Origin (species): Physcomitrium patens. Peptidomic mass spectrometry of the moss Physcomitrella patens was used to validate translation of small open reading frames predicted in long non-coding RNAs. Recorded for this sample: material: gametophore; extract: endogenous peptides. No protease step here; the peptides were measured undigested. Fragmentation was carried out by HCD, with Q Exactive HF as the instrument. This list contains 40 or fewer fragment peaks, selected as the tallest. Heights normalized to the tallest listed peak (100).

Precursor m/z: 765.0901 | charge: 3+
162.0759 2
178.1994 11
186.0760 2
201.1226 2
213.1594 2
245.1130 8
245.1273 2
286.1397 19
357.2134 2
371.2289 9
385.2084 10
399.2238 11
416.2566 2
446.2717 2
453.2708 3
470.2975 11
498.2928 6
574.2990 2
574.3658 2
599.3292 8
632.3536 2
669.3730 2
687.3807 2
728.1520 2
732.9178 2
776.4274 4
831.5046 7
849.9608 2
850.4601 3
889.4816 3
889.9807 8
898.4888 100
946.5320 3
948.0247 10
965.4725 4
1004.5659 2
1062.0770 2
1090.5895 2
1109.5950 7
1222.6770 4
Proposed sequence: LGDLVPFSNKIYDGSLKTRLG (0.99)
Modified residues: none
Elemental formula: C104H169N27O31
Monoisotopic mass: 2292.2478 Da
Precursor mass error: +0.3 ppm
Matched intensity: 84%
Backbone bonds with an ion: 14 of 20
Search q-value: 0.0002
Protein match: allene-oxide cyclase (aoc, Q8GS38)
Position in protein: 47-67
Fragment matches:
446.27 y4
574.37 y5
831.50 y8
416.26 y8^2
946.53 y9
1109.60 y10
1222.68 y11
732.92 y13^2
776.43 y14^2
849.96 y15^2
898.49 y16^2
948.02 y17^2
1004.57 y18^2
1062.08 y19^2
1090.59 y20^2
286.14 b3
399.22 b4
498.29 b5
889.48 y16-H2O^2
889.98 y16-NH3^2
371.23 a4
470.30 a5
201.12 int. SL
213.16 int. LV
245.13 int. PF
385.21 int. GDLV
574.30 int. PFSNK
687.38 int. PFSNKI
850.46 y15^2 13C